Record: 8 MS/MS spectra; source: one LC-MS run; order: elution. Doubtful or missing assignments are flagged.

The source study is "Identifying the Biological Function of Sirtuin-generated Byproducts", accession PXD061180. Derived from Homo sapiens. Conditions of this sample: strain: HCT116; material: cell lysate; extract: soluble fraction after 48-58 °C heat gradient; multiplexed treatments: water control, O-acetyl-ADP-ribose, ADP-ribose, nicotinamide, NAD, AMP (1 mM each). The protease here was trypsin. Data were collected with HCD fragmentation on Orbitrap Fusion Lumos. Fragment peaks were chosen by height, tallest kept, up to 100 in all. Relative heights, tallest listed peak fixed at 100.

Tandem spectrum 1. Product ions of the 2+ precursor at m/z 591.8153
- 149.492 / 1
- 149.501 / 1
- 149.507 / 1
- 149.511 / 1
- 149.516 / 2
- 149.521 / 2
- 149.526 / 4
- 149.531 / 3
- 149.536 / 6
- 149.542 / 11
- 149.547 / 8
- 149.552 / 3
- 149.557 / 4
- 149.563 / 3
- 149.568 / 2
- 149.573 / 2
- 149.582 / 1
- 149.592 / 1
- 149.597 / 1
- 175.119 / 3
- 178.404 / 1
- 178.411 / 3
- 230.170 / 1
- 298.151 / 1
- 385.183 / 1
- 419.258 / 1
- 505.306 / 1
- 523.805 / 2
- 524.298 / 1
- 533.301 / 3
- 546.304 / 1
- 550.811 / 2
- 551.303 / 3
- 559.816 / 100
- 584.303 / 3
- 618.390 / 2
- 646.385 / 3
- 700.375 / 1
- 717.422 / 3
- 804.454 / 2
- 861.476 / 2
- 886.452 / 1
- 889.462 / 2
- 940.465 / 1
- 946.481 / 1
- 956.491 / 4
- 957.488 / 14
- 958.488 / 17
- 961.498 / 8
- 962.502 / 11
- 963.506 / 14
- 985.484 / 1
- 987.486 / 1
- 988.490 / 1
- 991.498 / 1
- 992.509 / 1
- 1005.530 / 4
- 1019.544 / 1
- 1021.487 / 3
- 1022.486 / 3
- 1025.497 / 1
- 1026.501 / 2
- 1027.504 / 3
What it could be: {"[TMTpro]-NNLASGM[Oxidation]R": "90%"}
Bond coverage: 7 of 7
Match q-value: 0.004
Peaks accounted for:
175.119: y1
419.258: b1
533.301: b2
646.385: b3
717.422: b4
804.454: b5
861.476: b6
700.375: y7-CH4SO
505.306: a2
618.390: a3
559.816: parent-CH4SO++

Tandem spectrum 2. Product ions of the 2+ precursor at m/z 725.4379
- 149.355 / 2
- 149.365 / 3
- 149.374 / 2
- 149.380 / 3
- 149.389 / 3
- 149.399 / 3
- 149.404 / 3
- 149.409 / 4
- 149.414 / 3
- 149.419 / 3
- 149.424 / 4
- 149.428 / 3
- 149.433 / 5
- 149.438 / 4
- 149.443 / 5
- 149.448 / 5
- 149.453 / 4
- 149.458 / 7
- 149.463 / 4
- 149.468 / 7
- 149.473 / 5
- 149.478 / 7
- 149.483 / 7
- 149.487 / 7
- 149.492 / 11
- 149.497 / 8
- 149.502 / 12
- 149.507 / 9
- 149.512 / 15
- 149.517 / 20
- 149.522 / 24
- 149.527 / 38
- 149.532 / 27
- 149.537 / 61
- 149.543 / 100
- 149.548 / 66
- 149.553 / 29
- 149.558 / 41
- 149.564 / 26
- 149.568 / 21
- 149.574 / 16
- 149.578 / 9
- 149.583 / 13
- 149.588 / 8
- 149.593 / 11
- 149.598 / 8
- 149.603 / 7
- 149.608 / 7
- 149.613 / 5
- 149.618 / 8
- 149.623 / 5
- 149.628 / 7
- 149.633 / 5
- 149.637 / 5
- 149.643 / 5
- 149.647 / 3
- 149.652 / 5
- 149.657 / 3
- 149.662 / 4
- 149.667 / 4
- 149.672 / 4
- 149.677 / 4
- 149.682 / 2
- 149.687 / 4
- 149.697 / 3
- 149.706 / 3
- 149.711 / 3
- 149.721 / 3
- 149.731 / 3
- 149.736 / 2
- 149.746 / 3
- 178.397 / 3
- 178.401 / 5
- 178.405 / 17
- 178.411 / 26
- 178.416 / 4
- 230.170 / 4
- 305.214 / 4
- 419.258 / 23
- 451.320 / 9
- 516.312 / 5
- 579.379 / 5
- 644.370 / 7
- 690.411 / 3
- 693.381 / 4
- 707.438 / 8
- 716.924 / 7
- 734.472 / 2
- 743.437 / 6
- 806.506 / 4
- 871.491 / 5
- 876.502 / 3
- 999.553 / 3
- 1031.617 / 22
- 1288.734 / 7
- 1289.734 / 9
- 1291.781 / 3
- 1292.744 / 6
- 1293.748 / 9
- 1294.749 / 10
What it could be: {"[TMTpro]-NPQVQQK[TMTpro]": "90%"}
Bond coverage: 6 of 6
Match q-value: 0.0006
Peaks accounted for:
451.320: y1
579.379: y2
707.438: y3
806.506: y4
1031.617: y6
419.258: b1
516.312: b2
644.370: b3
743.437: b4
871.491: b5
999.553: b6
690.411: y3-NH3
716.924: parent-NH3++
305.214: whole tag

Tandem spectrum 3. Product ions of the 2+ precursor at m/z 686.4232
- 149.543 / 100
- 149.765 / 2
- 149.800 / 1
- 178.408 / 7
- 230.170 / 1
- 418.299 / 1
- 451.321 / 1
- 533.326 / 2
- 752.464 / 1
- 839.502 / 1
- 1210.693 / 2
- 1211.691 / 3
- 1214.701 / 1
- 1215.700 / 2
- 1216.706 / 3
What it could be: {"[TMTpro]-LDTSSLK[TMTpro]": "90%"}
Bond coverage: 3 of 6
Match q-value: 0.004
Peaks accounted for:
451.321: y1
839.502: y5
418.299: b1
533.326: b2

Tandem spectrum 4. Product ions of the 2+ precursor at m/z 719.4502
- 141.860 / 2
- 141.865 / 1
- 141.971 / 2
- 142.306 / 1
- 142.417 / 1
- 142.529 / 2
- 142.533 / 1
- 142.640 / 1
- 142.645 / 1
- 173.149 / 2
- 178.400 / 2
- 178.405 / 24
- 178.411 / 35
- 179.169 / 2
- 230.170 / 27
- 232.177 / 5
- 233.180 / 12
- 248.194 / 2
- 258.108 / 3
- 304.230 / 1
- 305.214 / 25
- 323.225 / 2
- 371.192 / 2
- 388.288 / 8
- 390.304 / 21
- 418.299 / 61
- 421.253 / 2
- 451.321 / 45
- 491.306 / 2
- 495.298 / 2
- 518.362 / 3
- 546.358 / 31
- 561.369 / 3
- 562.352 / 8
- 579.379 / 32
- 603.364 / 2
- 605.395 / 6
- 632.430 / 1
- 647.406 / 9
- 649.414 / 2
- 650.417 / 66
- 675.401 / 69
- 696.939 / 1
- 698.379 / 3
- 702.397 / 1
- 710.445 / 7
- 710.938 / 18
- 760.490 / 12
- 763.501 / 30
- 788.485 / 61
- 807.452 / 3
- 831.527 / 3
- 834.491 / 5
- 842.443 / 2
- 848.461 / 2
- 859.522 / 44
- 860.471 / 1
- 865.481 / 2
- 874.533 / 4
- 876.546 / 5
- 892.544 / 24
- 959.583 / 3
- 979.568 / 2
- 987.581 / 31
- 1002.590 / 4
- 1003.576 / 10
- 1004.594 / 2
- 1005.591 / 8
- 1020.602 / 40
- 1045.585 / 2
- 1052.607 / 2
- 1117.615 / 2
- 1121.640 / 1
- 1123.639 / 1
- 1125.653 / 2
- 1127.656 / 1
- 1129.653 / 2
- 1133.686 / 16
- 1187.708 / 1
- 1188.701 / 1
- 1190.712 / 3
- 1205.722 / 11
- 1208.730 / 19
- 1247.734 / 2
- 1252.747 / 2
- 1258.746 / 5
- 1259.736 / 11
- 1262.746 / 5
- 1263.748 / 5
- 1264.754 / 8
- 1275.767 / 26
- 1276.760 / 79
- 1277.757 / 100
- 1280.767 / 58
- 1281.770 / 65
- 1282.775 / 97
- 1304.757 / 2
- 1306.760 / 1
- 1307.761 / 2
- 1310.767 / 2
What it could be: {"[TMTpro]-LQEIAQK[TMTpro]": "80%", "[TMTpro]-LQELAQK[TMTpro]": "20%"}
I/L variants: identical fragment masses.
Peaks accounted for, taking the likeliest candidate:
451.321: y1
579.379: y2
650.417: y3
763.501: y4
892.544: y5
1020.602: y6
418.299: b1
546.358: b2
675.401: b3
788.485: b4
859.522: b5
987.581: b6
561.369: y2-H2O
562.352: y2-NH3
874.533: y5-H2O
1002.590: y6-H2O
1003.576: y6-NH3
390.304: a1
518.362: a2
647.406: a3
760.490: a4
831.527: a5
959.583: a6
710.445: parent-H2O++
710.938: parent-NH3++
258.108: int(QE)
371.192: int(QEI)
305.214: whole tag

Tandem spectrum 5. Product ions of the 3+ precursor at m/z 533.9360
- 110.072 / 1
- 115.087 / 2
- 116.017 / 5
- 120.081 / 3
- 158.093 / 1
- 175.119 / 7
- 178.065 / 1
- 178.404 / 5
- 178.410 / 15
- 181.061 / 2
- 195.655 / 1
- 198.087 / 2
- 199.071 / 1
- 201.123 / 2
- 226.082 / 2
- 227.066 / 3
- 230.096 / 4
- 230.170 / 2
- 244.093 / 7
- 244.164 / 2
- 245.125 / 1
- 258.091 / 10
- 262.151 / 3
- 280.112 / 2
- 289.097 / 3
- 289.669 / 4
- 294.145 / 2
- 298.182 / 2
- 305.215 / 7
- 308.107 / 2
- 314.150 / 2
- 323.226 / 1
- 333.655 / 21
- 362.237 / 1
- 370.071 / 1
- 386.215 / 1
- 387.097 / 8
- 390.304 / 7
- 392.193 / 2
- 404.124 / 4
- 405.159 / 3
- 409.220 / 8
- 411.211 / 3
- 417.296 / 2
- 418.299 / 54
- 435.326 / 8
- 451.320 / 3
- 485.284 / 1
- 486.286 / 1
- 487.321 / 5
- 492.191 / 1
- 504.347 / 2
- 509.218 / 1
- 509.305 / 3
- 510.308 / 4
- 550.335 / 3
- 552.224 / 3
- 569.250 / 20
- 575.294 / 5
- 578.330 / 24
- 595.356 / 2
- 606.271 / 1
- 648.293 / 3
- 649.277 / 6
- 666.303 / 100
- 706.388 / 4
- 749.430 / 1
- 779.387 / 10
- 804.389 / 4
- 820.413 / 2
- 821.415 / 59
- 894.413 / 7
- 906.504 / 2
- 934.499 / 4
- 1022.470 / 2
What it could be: {"[TMTpro]-LC[Carbamidomethyl]QDLPC[Carbamidomethyl]FSR": "99%"}
Bond coverage: 9 of 9
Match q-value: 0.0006
Peaks accounted for:
175.119: y1
262.151: y2
409.220: y3
569.250: y4
666.303: y5
333.655: y5++
779.387: y6
894.413: y7
1022.470: y8
418.299: b1
578.330: b2
706.388: b3
821.415: b4
934.499: b5
158.093: y1-NH3
245.125: y2-NH3
392.193: y3-NH3
552.224: y4-NH3
648.293: y5-H2O
649.277: y5-NH3
804.389: b4-NH3
390.304: a1
550.335: a2
906.504: a5
230.096: int(PC[Carbamidomethyl]-CO)
244.093: int(QD)
258.091: int(PC[Carbamidomethyl])
280.112: int(C[Carbamidomethyl]F-CO)
289.097: int(C[Carbamidomethyl]Q)
308.107: int(C[Carbamidomethyl]F)
404.124: int(C[Carbamidomethyl]QD)
405.159: int(PC[Carbamidomethyl]F)
492.191: int(PC[Carbamidomethyl]FS)
120.081: immonium F
305.215: whole tag

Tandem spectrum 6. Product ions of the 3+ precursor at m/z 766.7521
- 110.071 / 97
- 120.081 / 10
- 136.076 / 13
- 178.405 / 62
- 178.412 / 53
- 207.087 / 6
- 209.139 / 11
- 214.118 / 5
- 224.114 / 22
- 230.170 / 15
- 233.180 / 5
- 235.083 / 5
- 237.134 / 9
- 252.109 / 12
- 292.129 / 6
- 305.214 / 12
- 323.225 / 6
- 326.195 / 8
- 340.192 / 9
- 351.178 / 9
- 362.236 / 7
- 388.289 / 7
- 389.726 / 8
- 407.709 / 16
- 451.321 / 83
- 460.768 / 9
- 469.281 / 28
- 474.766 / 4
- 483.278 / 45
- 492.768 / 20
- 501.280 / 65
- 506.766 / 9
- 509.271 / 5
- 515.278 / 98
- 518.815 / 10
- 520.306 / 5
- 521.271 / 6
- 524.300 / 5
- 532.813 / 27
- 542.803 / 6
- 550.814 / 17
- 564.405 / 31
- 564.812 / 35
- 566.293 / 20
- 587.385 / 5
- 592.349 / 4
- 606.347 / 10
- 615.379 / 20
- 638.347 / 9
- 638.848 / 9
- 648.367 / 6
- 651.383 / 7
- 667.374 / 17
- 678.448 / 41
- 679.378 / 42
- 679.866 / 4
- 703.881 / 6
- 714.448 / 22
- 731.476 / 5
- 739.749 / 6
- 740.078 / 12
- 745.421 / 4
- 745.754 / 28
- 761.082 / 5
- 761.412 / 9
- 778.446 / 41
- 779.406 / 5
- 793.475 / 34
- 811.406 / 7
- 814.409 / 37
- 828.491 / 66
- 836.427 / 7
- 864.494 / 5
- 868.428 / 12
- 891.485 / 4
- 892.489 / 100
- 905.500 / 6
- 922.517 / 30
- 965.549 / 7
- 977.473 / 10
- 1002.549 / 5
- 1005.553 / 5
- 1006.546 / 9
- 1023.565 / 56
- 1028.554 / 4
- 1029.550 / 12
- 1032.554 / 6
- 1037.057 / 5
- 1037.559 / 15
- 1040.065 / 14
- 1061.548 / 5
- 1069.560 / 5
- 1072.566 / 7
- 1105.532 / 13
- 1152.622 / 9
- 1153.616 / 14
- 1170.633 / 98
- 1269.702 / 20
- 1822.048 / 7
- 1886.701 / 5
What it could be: {"[TMTpro]-GM[Oxidation]GLVNHVFTEDNLK[TMTpro]": "99%"}
Bond coverage: 14 of 14
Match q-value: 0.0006
Peaks accounted for:
451.321: y1
564.405: y2
678.448: y3
793.475: y4
922.517: y5
1023.565: y6
1170.633: y7
1269.702: y8
703.881: y9++
362.236: b1
509.271: b2
566.293: b3
679.378: b4
778.446: b5
892.489: b6
1029.550: b7
515.278: b7++
564.812: b8++
638.347: b9++
1005.553: y6-H2O
1006.546: y6-NH3
1152.622: y7-H2O
1153.616: y7-NH3
615.379: b4-CH4SO
714.448: b5-CH4SO
828.491: b6-CH4SO
965.549: b7-CH4SO
506.766: b7-NH3++
679.866: b10-H2O++
651.383: a4
864.494: a6
745.421: parent-CH4SO+++
761.082: parent-NH3+++
209.139: int(HV-CO)
214.118: int(VN)
224.114: int(NH-CO)
237.134: int(HV)
252.109: int(NH)
351.178: int(VNH)
110.071: immonium H
120.081: immonium F
305.214: whole tag
638.848: b9++ 13C
761.412: parent-NH3+++ 13C

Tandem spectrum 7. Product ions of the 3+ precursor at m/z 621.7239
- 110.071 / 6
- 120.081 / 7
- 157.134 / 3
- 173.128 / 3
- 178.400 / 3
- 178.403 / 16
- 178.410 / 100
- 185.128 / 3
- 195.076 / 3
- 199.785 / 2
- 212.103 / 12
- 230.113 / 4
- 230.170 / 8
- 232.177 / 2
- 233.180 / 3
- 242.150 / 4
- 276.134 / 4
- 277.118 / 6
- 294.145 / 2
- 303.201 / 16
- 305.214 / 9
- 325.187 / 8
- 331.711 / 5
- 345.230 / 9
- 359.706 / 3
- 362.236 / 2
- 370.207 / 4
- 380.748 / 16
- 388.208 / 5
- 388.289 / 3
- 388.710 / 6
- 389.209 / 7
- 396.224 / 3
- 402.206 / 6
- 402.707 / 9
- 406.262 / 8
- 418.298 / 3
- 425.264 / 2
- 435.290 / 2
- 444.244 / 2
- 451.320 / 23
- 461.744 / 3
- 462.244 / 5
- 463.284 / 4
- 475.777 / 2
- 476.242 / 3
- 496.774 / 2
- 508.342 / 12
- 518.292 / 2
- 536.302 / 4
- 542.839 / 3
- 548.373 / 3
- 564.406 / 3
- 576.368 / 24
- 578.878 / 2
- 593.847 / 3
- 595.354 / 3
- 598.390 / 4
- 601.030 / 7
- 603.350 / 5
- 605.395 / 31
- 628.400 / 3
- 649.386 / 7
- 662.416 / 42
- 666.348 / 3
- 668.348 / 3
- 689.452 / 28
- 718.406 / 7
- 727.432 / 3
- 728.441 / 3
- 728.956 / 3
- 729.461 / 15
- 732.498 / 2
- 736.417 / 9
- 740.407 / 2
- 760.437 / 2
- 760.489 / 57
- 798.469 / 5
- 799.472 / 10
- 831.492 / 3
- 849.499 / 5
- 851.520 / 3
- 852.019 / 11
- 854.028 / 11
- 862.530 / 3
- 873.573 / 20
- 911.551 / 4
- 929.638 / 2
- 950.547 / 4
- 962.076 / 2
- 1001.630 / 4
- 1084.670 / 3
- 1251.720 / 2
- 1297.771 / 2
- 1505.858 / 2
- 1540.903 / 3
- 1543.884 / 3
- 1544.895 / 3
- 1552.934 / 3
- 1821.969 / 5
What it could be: {"[TMTpro]-GTLIAIQTVGPGK[TMTpro]": "99%"}
Bond coverage: 11 of 12
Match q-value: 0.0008
Peaks accounted for:
451.320: y1
508.342: y2
605.395: y3
303.201: y3++
662.416: y4
331.711: y4++
862.530: y6
362.236: b1
463.284: b2
576.368: b3
689.452: b4
760.489: b5
873.573: b6
1001.630: b7
1084.670: b8-H2O
435.290: a2
548.373: a3
732.498: a5
212.103: int(GPG)
305.214: whole tag

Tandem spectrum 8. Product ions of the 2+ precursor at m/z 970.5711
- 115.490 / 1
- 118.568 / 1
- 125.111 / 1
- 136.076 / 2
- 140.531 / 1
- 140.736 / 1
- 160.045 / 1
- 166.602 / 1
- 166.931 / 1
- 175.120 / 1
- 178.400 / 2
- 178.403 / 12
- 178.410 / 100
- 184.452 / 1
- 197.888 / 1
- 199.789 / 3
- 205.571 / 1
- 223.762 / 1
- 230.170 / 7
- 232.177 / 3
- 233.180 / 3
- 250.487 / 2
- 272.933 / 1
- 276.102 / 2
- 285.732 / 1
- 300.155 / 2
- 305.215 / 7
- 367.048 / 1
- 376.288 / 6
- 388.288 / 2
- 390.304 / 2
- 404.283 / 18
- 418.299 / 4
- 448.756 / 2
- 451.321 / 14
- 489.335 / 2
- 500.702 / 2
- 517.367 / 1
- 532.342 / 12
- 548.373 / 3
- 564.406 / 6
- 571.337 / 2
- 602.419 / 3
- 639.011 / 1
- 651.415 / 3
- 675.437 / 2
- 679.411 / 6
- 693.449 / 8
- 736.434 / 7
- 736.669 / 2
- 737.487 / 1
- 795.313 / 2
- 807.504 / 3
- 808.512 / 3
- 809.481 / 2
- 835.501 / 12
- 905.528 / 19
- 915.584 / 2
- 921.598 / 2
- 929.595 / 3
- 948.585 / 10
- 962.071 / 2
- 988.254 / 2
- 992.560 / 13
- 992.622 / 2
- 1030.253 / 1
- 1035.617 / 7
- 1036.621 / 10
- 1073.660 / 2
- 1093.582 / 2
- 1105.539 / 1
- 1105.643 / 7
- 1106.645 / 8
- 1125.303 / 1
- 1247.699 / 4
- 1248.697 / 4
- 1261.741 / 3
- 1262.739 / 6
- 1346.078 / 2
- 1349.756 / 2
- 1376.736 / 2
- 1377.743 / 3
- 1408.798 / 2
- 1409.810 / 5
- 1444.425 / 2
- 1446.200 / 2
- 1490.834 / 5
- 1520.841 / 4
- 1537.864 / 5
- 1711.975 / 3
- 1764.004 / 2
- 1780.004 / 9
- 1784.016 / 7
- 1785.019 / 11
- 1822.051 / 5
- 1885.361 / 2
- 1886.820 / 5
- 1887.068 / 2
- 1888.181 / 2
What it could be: {"[TMTpro]-VQFGVLSPDELK[TMTpro]": "99%"}
Bond coverage: 10 of 11
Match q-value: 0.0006
Peaks accounted for:
451.321: y1
564.406: y2
693.449: y3
905.528: y5
992.560: y6
1105.643: y7
1261.741: y9
1408.798: y10
404.283: b1
532.342: b2
679.411: b3
736.434: b4
835.501: b5
948.585: b6
1035.617: b7
1247.699: b9
1376.736: b10
675.437: y3-H2O
376.288: a1
651.415: a3
807.504: a5
305.215: whole tag
808.512: a5 13C
1106.645: y7 13C
1248.697: b9 13C
1377.743: b10 13C